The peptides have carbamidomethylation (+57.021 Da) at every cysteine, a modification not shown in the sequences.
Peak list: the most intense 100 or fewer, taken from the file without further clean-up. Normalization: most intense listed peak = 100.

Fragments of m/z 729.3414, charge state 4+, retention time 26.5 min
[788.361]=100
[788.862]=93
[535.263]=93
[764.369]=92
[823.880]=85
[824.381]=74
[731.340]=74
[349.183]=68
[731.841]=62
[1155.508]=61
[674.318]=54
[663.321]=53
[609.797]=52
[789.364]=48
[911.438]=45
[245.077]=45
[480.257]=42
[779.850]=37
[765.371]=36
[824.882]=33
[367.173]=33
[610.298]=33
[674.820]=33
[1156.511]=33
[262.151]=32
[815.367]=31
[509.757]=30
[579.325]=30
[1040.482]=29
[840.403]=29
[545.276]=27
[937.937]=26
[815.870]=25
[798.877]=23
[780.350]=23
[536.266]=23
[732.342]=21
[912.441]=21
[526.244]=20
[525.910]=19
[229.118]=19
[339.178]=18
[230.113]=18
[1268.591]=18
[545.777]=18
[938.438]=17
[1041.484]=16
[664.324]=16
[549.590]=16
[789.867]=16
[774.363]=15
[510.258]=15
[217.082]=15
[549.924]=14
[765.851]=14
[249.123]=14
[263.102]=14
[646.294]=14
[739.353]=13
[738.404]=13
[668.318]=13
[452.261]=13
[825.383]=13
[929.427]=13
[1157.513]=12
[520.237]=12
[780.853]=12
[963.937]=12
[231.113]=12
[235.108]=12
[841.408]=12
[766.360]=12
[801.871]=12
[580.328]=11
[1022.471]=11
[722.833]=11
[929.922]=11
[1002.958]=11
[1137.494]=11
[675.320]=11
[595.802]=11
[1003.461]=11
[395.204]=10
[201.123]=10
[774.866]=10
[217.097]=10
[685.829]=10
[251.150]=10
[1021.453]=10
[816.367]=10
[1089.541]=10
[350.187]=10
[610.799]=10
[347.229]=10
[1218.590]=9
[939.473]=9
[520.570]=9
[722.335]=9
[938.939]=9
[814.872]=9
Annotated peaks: 262.151 -> y2 +SR; 349.183 -> y3 +S; 535.263 -> y4 +W; 663.321 -> y5 +Q; 764.369 -> y6 +T; 911.438 -> y7 +F; 1040.482 -> y8 +E; 1155.508 -> y9 +D; 1268.591 -> y10 +L; 230.113 -> b3 +TGA; 367.173 -> b4 +H; 480.257 -> b5 +L; 579.325 -> b6 +V; 509.757 -> b10^2; 1089.541 -> b11 +A; 545.276 -> b11^2; 1218.590 -> b12 +E; 609.797 -> b12^2; 674.318 -> b13^2 +E; 731.340 -> b14^2 +N; 788.361 -> b15^2 +N; 525.910 -> b15^3; 823.880 -> b16^2 +A; 549.590 -> b16^3; 937.937 -> b18^2 +LD; 646.294 -> y5-NH3; 1022.471 -> y8-H2O; 1137.494 -> y9-H2O; 722.335 -> b14-H2O^2; 722.833 -> b14-NH3^2; 779.850 -> b15-NH3^2; 814.872 -> b16-H2O^2; 815.367 -> b16-NH3^2; 929.427 -> b18-NH3^2; 339.178 -> a4; 452.261 -> a5; 201.123 -> LD-CO internal; 217.082 -> DE-CO internal; 229.118 -> LD internal; 231.113 -> FT-H2O internal; 245.077 -> DE internal; 249.123 -> FT internal; 251.150 -> HL internal; 350.187 -> y3 13C; 510.258 -> b10^2 13C; 526.244 -> b15^3 13C; 536.266 -> y4 13C; 545.777 -> b11^2 13C; 549.924 -> b16^3 13C; 580.328 -> b6 13C; 610.298 -> b12^2 13C; 610.799 -> b12^2 13C2; 664.324 -> y5 13C; 674.820 -> b13^2 13C; 675.320 -> b13^2 13C2; 731.841 -> b14^2 13C; 732.342 -> b14^2 13C2; 765.371 -> y6 13C; 780.350 -> b15-NH3^2 13C; 780.853 -> b15-NH3^2 13C2; 788.862 -> b15^2 13C; 789.364 -> b15^2 13C2; 789.867 -> b15^2 13C3; 815.870 -> b16-NH3^2 13C; 816.367 -> b16-NH3^2 13C2; 824.381 -> b16^2 13C; 824.882 -> b16^2 13C2; 825.383 -> b16^2 13C3; 912.441 -> y7 13C; 929.922 -> b18-NH3^2 13C; 938.438 -> b18^2 13C; 938.939 -> b18^2 13C2; 1041.484 -> y8 13C; 1156.511 -> y9 13C; 1157.513 -> y9 13C2
Proposed peptides:
1. TGAHLVSTHNAEENNALDEFTQWSSR	firm, 99%
Mods: none | Bond coverage: 19 of 25 | Measured neutral mass: 2913.336 Da

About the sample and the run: Protease for the digest: trypsin. For these measurements the instrument was Q Exactive and fragmentation was done by HCD.